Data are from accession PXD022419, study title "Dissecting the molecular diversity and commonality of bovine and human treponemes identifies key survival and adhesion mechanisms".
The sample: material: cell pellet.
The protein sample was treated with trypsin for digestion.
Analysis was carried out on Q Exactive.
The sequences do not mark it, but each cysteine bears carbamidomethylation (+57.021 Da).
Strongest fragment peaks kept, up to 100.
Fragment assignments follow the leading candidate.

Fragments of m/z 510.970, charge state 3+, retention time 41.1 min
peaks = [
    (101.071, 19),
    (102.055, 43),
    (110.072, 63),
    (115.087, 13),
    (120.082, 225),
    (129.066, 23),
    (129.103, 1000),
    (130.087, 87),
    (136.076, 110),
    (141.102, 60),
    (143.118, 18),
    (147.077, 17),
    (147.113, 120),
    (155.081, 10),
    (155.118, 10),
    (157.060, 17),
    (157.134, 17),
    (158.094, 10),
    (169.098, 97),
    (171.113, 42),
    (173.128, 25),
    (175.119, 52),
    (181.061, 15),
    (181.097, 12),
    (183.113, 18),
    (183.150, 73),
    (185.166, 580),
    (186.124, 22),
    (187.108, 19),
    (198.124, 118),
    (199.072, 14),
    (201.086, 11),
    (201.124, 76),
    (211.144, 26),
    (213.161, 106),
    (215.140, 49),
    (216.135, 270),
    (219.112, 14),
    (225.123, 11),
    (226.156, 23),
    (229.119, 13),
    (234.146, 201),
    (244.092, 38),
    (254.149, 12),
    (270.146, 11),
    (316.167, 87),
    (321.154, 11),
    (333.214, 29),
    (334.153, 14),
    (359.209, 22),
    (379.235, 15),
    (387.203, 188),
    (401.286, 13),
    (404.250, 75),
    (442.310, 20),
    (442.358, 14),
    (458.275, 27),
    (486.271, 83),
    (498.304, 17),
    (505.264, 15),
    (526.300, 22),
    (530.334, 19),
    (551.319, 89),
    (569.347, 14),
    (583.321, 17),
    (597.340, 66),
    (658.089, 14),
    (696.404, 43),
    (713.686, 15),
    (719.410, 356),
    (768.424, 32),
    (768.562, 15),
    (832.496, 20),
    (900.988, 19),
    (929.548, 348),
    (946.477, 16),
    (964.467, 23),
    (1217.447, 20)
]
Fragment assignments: 147.113 y1 +K, 234.146 y2 +S, 333.214 y3 +V, 404.250 y4 +A, 551.319 y5 +F, 719.410 y7 +PA, 832.496 y8 +L, 929.548 y9 +P, 213.161 b2 +VL, 129.103 y1-H2O, 130.087 y1-NH3, 216.135 y2-H2O, 185.166 a2, 141.102 int. PA-CO, 143.118 int. AV-CO, 169.098 int. PA, 171.113 int. AV, 173.128 int. LS-CO, 183.113 int. LS-H2O, 183.150 int. PL-CO, 187.108 int. VS, 201.124 int. LS, 211.144 int. PL, 219.112 int. AF, 226.156 int. KP, 316.167 int. PAF, 379.235 int. PLPA, 387.203 int. PAFA, 486.271 int. PAFAV, 526.300 int. PLPAF, 597.340 int. PLPAFA, 120.082 Imm-F
Best hit: VLSSSKPLPAFAVSK
Estimated probability: 0.99
PTMs: none
Source protein: Major capsid protein E (FUT82_00560, A0A0B7GZV8)